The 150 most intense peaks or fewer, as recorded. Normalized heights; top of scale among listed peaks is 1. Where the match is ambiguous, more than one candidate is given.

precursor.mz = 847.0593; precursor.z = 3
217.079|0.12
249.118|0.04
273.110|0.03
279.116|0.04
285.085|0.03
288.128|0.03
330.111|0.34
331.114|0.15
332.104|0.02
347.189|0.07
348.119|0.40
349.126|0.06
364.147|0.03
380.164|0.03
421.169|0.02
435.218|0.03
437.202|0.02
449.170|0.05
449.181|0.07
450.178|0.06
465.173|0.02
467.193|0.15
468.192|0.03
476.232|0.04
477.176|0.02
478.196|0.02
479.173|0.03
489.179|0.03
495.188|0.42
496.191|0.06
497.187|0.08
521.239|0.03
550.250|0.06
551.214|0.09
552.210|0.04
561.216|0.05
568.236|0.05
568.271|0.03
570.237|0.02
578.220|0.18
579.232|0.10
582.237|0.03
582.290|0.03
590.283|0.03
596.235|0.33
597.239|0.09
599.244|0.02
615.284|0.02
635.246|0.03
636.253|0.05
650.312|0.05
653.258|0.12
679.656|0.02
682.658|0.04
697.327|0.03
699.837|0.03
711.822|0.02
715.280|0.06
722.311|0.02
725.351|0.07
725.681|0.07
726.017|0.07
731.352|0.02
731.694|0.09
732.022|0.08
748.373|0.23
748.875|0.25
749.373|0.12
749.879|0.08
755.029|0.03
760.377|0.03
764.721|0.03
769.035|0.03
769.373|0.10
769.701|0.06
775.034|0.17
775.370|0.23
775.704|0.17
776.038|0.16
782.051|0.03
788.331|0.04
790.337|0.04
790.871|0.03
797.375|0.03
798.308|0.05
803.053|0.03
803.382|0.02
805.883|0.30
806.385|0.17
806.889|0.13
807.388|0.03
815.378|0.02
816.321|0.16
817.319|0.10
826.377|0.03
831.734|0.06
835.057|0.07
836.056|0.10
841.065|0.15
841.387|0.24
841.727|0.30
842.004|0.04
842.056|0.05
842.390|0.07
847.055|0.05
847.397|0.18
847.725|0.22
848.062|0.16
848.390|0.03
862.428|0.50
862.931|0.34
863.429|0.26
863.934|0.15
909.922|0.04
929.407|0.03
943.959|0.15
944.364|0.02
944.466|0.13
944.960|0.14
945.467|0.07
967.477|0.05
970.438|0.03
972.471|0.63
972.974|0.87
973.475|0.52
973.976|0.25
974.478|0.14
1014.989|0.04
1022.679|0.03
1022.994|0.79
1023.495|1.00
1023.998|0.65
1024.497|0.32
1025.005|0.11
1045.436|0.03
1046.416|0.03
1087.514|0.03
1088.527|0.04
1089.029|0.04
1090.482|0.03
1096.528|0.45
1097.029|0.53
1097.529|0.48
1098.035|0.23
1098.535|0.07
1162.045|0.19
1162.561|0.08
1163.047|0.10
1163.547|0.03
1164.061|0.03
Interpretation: DTMFTGYLDPVQAKDYFAEAEK
Confidence: 0.99
Other contenders: none in contention
Modifications: none
Elemental formula: C115H167N25O38S
Calculated mass: 2538.1625 Da
Precursor error: -2.5 ppm
Matched intensity: 77%
Species: Mycobacterium phage
Fragment ions: b2 217.079 | internal MF 279.116 | b3-H2O 330.111 | b3-H2O M+1 331.114 | y3 347.189 | b3 348.119 | internal TMF 380.164 | a4 467.193 | a4 M+1 468.192 | y4 476.232 | b4-H2O 477.176 | b4 495.188 | b4 M+1 496.191 | b5-H2O 578.220 | b5 596.235 | b5 M+1 597.239 | b6-H2O 635.246 | y11++ 650.312 | b6 653.258 | y19+++ 731.352 | y13++ 748.373 | y13++ M+1 748.875 | y13++ M+2 749.373 | y13++ M+3 749.879 | y20+++ 775.034 | y20+++ M+1 775.370 | y20+++ M+2 775.704 | y20+++ M+3 776.038 | a7 788.331 | y14-NH3++ 797.375 | b7-H2O 798.308 | y14++ 805.883 | y14++ M+1 806.385 | y14++ M+2 806.889 | y14++ M+3 807.388 | b7 816.321 | b7 M+1 817.319 | parent-NH3+++ 841.387 | parent-NH3+++ M+1 841.727 | parent-NH3+++ M+2 842.056 | parent-NH3+++ M+3 842.390 | parent+++ 847.055 | y15++ 862.428 | y15++ M+1 862.931 | y15++ M+2 863.429 | y15++ M+3 863.934 | b8 929.407 | y16++ 943.959 | y16++ M+1 944.466 | y16++ M+2 944.960 | y16++ M+3 945.467 | y17++ 972.471 | y17++ M+1 972.974 | y17++ M+2 973.475 | y17++ M+3 973.976 | y18++ 1022.994 | y18++ M+1 1023.495 | y18++ M+2 1023.998 | y18++ M+3 1024.497 | y19-H2O++ 1087.514 | y19++ 1096.528 | y19++ M+1 1097.029 | y19++ M+2 1097.529 | y19++ M+3 1098.035 | y20++ 1162.045

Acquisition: Taxonomy: Mycobacterium phage Bxb1. Highly purified mycobacteriophage Bxb1 particles were digested to identify the proteins associated with the phage particle. A single run of purified phage particles was analysed. Peptides were produced with trypsin as the protease. Which instrument? timsTOF Pro 2.